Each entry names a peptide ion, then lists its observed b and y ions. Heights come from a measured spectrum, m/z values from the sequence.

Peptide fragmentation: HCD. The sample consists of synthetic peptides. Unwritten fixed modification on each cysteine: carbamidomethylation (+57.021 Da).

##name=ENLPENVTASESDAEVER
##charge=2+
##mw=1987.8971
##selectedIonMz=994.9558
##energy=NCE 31
mz	INTENSITY	ion
175.119	23	y1
244.093	61	b2
304.162	5	y2
357.177	11	b3
403.230	13	y3
532.273	5	y4
603.310	30	y5
697.315	3	b6
796.384	7	b7
805.369	20	y7
816.871	31	y15^2+
873.413	7	y16^2+
934.411	18	y8
1021.443	56	y9
1092.480	51	y10
1193.528	100	y11
1292.596	23	y12
1406.639	20	y13
1535.682	8	y14
1632.735	41	y15
//

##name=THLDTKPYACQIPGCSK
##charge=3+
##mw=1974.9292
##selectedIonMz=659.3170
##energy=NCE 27
mz	INTENSITY	ion
147.113	3	y1
234.145	7	y2
239.114	93	b2
352.198	27	b3
451.197	7	y4
467.225	10	b4
478.745	3	b8^2+
514.264	7	b9^2+
548.250	100	y5
568.273	3	b5
594.279	7	b10^2+
640.792	20	y11^2+
658.309	23	b11^2+
661.334	17	y6
696.367	3	b6
704.839	7	y12^2+
714.851	20	b12^2+
755.363	23	y13^2+
789.392	7	y7
812.877	33	y14^2+
869.419	90	y15^2+
949.423	10	y8
1020.460	7	y9
1280.576	20	y11
//

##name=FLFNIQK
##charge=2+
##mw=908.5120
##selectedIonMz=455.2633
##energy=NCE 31
mz	INTENSITY	ion
147.113	8	y1
261.160	22	b2
275.171	22	y2
381.729	1	y6^2+
388.255	15	y3
502.298	18	y4
522.271	2	b4
649.367	100	y5
762.451	23	y6
//

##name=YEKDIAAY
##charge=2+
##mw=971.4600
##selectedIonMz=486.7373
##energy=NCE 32
mz	INTENSITY	ion
182.081	100	y1
253.118	31	y2
293.113	8	b2
360.682	1	b6^2+
421.208	2	b3
536.235	17	b4
649.319	10	b5
680.361	12	y6
720.356	24	b6
791.393	17	b7
809.404	4	y7
//

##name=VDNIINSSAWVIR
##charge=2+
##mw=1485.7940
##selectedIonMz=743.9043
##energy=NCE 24
mz	INTENSITY	ion
175.119	9	y1
215.103	5	b2
288.203	8	y2
329.146	48	b3
387.271	10	y3
442.230	42	b4
555.314	12	b5
573.351	12	y4
636.857	5	y11^2+
644.388	9	y5
669.357	3	b6
694.370	1	y12^2+
731.420	17	y6
756.389	3	b7
818.452	29	y7
914.458	1	b9
932.495	92	y8
1045.579	100	y9
1158.663	7	y10
1199.605	2	b11
1272.706	3	y11
1387.733	2	y12
//

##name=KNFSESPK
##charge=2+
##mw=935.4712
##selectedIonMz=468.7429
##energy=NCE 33
mz	INTENSITY	ion
147.113	29	y1
243.145	8	b2
244.166	58	y2
331.198	28	y3
390.214	5	b3
460.240	57	y4
477.246	3	b4
547.272	25	y5
606.288	5	b5
693.320	12	b6
694.341	58	y6
790.373	11	b7
808.384	100	y7
//